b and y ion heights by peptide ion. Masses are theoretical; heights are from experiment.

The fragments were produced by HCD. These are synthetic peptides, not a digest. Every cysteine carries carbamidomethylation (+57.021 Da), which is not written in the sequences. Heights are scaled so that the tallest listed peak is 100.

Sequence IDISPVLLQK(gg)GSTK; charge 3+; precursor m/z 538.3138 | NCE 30
147.113 = 22.0 (y1)
229.118 = 38.0 (b2)
248.160 = 3.0 (y2)
342.202 = 7.0 (b3)
392.214 = 19.0 (y4)
429.234 = 8.0 (b4)
438.251 = 12.0 (y7 2+)
494.793 = 5.0 (y8 2+)
526.287 = 7.0 (b5)
592.854 = 100.0 (y10 2+)
625.356 = 21.0 (b6)
634.352 = 26.0 (y5)
636.370 = 50.0 (y11 2+)
692.912 = 10.0 (y12 2+)
738.440 = 10.0 (b7)
750.425 = 16.0 (y13 2+)
762.410 = 34.0 (y6)
875.495 = 48.0 (y7)
988.579 = 30.0 (y8)
1087.647 = 10.0 (y9)
1184.700 = 15.0 (y10)
1271.732 = 4.0 (y11)

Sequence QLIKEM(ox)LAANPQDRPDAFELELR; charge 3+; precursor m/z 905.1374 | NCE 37
175.119 = 52.0 (y1)
242.150 = 66.0 (b2)
288.203 = 100.0 (y2)
355.234 = 26.0 (b3)
417.246 = 6.0 (y3)
530.330 = 30.0 (y4)
612.372 = 2.0 (b5)
623.333 = 78.0 (y10 2+)
659.372 = 5.0 (y5)
680.846 = 3.0 (y11 2+)
793.402 = 43.0 (y13 2+)
806.441 = 4.0 (y6)
850.424 = 21.0 (y14 2+)
877.478 = 76.0 (y7)
885.942 = 38.0 (y15 2+)
921.461 = 65.0 (y16 2+)
978.003 = 45.0 (y17 2+)
992.505 = 4.0 (y8)
1051.520 = 12.0 (y18 2+)
1089.557 = 46.0 (y9)
1116.042 = 13.0 (y19 2+)
1149.083 = 36.0 (b20 2+)
1180.089 = 6.0 (y20 2+)
1245.659 = 11.0 (y10)

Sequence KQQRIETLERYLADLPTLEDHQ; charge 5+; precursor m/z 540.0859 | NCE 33
147.076 = 12.0 (y1)
284.135 = 13.0 (y2)
321.148 = 3.0 (y5 2+)
392.227 = 2.0 (b6 2+)
399.162 = 10.0 (y3)
420.198 = 10.0 (y7 2+)
482.600 = 1.0 (b11 3+)
499.293 = 1.0 (b8 2+)
520.295 = 3.0 (b12 3+)
528.205 = 24.0 (y4)
543.974 = 6.0 (b13 3+)
582.316 = 100.0 (b14 3+)
620.011 = 18.0 (b15 3+)
641.289 = 20.0 (y5)
652.362 = 1.0 (b16 3+)
742.337 = 11.0 (y6)
779.939 = 2.0 (b12 2+)
815.457 = 2.0 (b13 2+)
839.389 = 3.0 (y7)
872.971 = 71.0 (b14 2+)
929.513 = 18.0 (b15 2+)

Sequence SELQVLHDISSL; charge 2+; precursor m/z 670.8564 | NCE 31
110.071 = 5.0 (immonium H)
132.102 = 38.0 (y1)
217.082 = 100.0 (b2)
219.134 = 73.0 (y2)
306.166 = 13.0 (y3)
330.166 = 29.0 (b3)
458.225 = 14.0 (b4)
461.735 = 6.0 (b8 2+)
557.293 = 18.0 (b5)
671.336 = 23.0 (y6)
784.420 = 17.0 (y7)
807.436 = 13.0 (b7)
883.488 = 20.0 (y8)
922.463 = 64.0 (b8)
1011.547 = 14.0 (y9)
1035.547 = 37.0 (b9)
1122.579 = 25.0 (b10)
1124.631 = 15.0 (y10)

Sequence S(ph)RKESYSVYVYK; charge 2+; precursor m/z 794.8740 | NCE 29
147.113 = 33.0 (y1)
310.176 = 100.0 (y2)
409.245 = 20.0 (y3)
572.308 = 21.0 (y4)
590.755 = 20.0 (b9 2+)
640.290 = 21.0 (b10 2+)
671.376 = 13.0 (y5)
711.375 = 36.0 (y11 2+)
1017.440 = 12.0 (b8)
1180.503 = 11.0 (b9)
1265.641 = 12.0 (y10)
1279.572 = 28.0 (b10)

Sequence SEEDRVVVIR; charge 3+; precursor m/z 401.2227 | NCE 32
175.119 = 52.0 (y1)
217.082 = 11.0 (b2)
288.203 = 11.0 (y2)
309.130 = 2.0 (b5 2+)
371.258 = 21.0 (y6 2+)
387.271 = 25.0 (y3)
428.772 = 28.0 (y7 2+)
486.340 = 16.0 (y4)
493.293 = 100.0 (y8 2+)
557.814 = 39.0 (y9 2+)
585.408 = 9.0 (y5)
617.253 = 6.0 (b5)
716.321 = 2.0 (b6)

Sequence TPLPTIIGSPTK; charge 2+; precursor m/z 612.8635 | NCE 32
147.113 = 3.0 (y1)
199.108 = 33.0 (b2)
312.192 = 30.0 (b3)
345.213 = 10.0 (y3)
409.245 = 2.0 (b4)
432.245 = 4.0 (y4)
457.271 = 28.0 (y9 2+)
489.267 = 13.0 (y5)
513.813 = 7.0 (y10 2+)
562.340 = 3.0 (y11 2+)
602.351 = 13.0 (y6)
623.376 = 1.0 (b6)
715.435 = 9.0 (y7)
816.483 = 12.0 (y8)
880.514 = 1.0 (b9)
913.535 = 100.0 (y9)
1026.619 = 15.0 (y10)
1123.672 = 2.0 (y11)

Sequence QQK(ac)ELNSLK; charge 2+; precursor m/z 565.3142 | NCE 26
147.113 = 34.0 (y1)
257.124 = 25.0 (b2)
260.197 = 14.0 (y2)
347.229 = 37.0 (y3)
427.230 = 6.0 (b3)
435.719 = 3.0 (b7 2+)
437.256 = 46.0 (y7 2+)
461.272 = 58.0 (y4)
501.285 = 9.0 (y8 2+)
574.356 = 81.0 (y5)
669.357 = 2.0 (b5)
703.398 = 100.0 (y6)
870.432 = 2.0 (b7)
873.504 = 84.0 (y7)
983.516 = 3.0 (b8)
1001.563 = 5.0 (y8)

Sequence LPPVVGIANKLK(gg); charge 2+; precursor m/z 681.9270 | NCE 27
211.144 = 21.0 (b2)
261.156 = 9.0 (y1)
308.197 = 5.0 (b3)
374.240 = 4.0 (y2)
407.265 = 8.0 (b4)
502.335 = 2.0 (y3)
506.334 = 15.0 (b5)
563.355 = 4.0 (b6)
576.859 = 12.0 (y10 2+)
616.378 = 6.0 (y4)
625.385 = 100.0 (y11 2+)
676.439 = 5.0 (b7)
687.415 = 11.0 (y5)
747.476 = 2.0 (b8)
800.499 = 5.0 (y6)
857.520 = 30.0 (y7)
956.589 = 15.0 (y8)
989.614 = 2.0 (b10)
1055.657 = 4.0 (y9)
1102.698 = 5.0 (b11)
1152.710 = 55.0 (y10)

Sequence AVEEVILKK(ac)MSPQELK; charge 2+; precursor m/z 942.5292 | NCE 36
147.113 = 24.0 (y1)
171.113 = 63.0 (b2)
260.197 = 20.0 (y2)
300.155 = 52.0 (b3)
389.239 = 9.0 (y3)
429.198 = 100.0 (b4)
517.298 = 8.0 (y4)
528.266 = 64.0 (b5)
614.351 = 86.0 (y5)
641.350 = 24.0 (b6)
701.383 = 49.0 (y6)
832.423 = 20.0 (y7)
1002.529 = 54.0 (y8)
1052.635 = 8.0 (b9)
1130.624 = 40.0 (y9)
1243.708 = 35.0 (y10)
1356.792 = 27.0 (y11)

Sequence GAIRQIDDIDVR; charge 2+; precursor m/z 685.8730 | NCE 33
175.119 = 10.0 (y1)
242.150 = 1.0 (b3)
274.187 = 100.0 (y2)
398.251 = 4.0 (b4)
502.298 = 8.0 (y4)
617.325 = 7.0 (y5)
639.394 = 1.0 (b6)
732.352 = 2.0 (y6)
754.421 = 12.0 (b7)
845.436 = 3.0 (y7)
869.448 = 17.0 (b8)
973.495 = 3.0 (y8)
982.532 = 2.0 (b9)
1097.559 = 48.0 (b10)
1196.627 = 1.0 (b11)

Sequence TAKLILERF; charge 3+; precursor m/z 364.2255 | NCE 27
166.086 = 13.0 (y1)
173.092 = 6.0 (b2)
282.661 = 7.0 (y4 2+)
301.187 = 8.0 (b3)
322.187 = 15.0 (y2)
414.271 = 34.0 (b4)
451.230 = 84.0 (y3)
459.792 = 10.0 (y7 2+)
495.311 = 12.0 (y8 2+)
527.355 = 26.0 (b5)
564.314 = 100.0 (y4)
677.398 = 24.0 (y5)
790.482 = 35.0 (y6)

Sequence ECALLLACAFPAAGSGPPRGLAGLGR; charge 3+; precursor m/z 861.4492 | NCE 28
175.119 = 2.0 (y1)
290.081 = 8.0 (b2)
361.118 = 21.0 (b3)
474.202 = 16.0 (b4)
525.812 = 1.0 (y11 2+)
587.286 = 14.0 (b5)
597.839 = 2.0 (y13 2+)
633.357 = 2.0 (y14 2+)
643.389 = 1.0 (y7)
700.370 = 6.0 (b6)
717.402 = 36.0 (y16 2+)
771.407 = 3.0 (b7)
790.936 = 28.0 (y17 2+)
826.455 = 26.0 (y18 2+)
906.470 = 67.0 (y19 2+)
931.438 = 1.0 (b8)
941.989 = 100.0 (y20 2+)
998.531 = 82.0 (y21 2+)
1002.475 = 1.0 (b9)
1055.073 = 33.0 (y22 2+)
1111.615 = 10.0 (y23 2+)
1137.649 = 1.0 (y12)
1147.134 = 8.0 (y24 2+)